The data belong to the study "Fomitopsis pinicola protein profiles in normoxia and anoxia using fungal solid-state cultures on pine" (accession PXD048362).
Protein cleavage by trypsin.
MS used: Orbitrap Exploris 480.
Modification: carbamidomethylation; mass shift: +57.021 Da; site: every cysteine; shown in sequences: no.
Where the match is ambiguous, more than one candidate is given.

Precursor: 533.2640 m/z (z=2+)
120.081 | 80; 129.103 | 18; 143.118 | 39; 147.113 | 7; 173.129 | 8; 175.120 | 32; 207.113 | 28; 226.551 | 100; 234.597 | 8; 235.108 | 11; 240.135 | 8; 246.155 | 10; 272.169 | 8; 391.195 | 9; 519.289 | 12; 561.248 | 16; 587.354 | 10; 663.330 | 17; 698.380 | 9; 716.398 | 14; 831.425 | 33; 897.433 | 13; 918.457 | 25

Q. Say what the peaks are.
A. 120.081 (F immonium), 831.425 (y7), 175.120 (y1), 207.113 (a2), 918.457 (y8), 716.398 (y6), 235.108 (b2), 246.155 (y2), 587.354 (y5), 698.380 (y6-H2O)

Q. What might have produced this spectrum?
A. FSDEVIEAR [confident, 99%]